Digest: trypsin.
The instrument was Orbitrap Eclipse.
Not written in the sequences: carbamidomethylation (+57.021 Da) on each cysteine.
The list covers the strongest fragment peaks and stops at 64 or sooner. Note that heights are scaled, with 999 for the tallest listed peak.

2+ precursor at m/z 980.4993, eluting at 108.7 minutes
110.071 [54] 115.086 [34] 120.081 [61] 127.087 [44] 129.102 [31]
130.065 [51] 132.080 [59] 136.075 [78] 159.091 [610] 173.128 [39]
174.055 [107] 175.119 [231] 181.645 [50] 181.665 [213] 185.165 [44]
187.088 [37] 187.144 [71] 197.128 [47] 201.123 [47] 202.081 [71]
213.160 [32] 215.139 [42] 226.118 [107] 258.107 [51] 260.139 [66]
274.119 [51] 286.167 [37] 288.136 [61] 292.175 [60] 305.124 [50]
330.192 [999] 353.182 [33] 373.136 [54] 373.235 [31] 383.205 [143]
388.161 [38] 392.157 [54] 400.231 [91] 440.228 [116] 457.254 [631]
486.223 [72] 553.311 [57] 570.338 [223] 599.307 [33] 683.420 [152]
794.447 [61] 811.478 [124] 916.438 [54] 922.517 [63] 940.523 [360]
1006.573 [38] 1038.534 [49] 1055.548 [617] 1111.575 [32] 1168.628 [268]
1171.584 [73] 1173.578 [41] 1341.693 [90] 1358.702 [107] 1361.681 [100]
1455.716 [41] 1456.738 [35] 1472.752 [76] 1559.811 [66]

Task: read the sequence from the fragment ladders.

A precursor at m/z 980.4993 with charge 2+ means a neutral mass of 1958.984 Da.

y series, read from the C-terminus, beginning at water plus a proton (19.018):
y1 175.119: +156.101 = R
y3 400.231: +225.112 = maybe P + Q; order not shown
y4 457.254: +57.023 = G
y5 570.338: +113.084 = L/I
y6 683.420: +113.082 = L/I
y7 811.478: +128.058 = Q
y8 940.523: +129.045 = E
y9 1055.548: +115.025 = D
y10 1168.628: +113.080 = L/I
y11 1358.702: +190.074 = W(+3.99)
y12 1472.752: +114.050 = N
Beyond the last y ion, up to the whole peptide (MH+): 487.24 = a stretch of undetermined residues

Combined: [487.24]NW(kyn)LDEQLLG[225.112]R. These steps give only the mass of each gap. Read L as L or I.

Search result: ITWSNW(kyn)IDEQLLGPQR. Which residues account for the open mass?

487.24 = ITWS (calculated 487.243)
225.112 = PQ (calculated 225.111)
Calculated mass 1958.985 Da; observed 1958.984 Da.

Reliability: probable, 90%
Matched peaks: 175.119 y1; 400.231 y3; 457.254 y4; 570.338 y5; 683.420 y6; 811.478 y7; 940.523 y8; 1055.548 y9; 1168.628 y10; 1358.702 y11; 1472.752 y12; 215.139 b2; 440.228 y4-17; 553.311 y5-17; 794.447 y7-17; 922.517 y8-18; 1341.693 y11-17; 1455.716 y12-17; 197.128 b2-18; 383.205 b3-18; 187.144 a2; 202.081 int(SN); 226.118 int(PQ); 258.107 int(EQ); 260.139 int(TW-28); 274.119 int(WS); 288.136 int(TW); 305.124 int(NW(kyn)); 373.136 int(DEQ); 388.161 int(WSN); 392.157 int(SNW(kyn)); 486.223 int(IDEQ); 159.091 W immonium